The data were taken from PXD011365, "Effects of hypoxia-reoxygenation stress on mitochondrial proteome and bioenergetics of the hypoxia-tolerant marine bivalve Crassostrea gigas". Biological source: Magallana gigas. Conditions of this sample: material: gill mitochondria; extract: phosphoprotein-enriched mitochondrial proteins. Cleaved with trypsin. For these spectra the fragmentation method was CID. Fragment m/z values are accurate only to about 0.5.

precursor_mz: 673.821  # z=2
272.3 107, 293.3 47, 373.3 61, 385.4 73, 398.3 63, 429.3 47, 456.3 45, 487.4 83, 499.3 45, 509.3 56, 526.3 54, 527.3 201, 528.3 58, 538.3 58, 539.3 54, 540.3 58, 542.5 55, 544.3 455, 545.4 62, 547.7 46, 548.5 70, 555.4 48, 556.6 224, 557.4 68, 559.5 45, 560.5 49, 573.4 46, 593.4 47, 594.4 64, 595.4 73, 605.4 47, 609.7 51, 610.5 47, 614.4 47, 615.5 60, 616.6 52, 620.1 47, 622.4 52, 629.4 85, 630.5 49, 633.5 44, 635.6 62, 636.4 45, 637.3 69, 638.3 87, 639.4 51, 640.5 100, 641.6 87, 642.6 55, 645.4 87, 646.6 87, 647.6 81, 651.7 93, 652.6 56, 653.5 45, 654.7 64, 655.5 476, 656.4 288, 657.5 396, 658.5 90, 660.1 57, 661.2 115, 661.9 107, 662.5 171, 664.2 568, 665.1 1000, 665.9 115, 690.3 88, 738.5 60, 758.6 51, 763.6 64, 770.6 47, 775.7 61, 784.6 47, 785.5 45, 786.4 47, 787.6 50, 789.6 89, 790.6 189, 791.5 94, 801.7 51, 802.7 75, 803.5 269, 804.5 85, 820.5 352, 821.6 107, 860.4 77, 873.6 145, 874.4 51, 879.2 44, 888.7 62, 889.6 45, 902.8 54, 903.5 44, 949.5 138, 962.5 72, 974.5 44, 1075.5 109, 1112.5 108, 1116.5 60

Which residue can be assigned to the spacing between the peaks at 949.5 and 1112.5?
Gap: 163.0 | Match: tyrosine (Y) | Residue mass: 163.1

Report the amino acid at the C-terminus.
Residue: arginine (R).

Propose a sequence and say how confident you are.
YAYEYLGNTPR
ID confidence: firm, 99%

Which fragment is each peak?
272.3 = y2, 373.3 = y3, 398.3 = b3, 487.4 = y4, 499.3 = a4, 509.3 = b4-H2O, 526.3 = y5-H2O, 527.3 = b4, 528.3 = b4+i, 544.3 = y5, 545.4 = y5+i, 657.5 = y6, 658.5 = y6+i, 665.1 = prec-H2O(2+), 690.3 = b5, 803.5 = b6 or y7-NH3, 820.5 = y7, 821.6 = y7+i, 860.4 = b7, 949.5 = y8, 974.5 = b8, 1075.5 = b9, 1112.5 = y9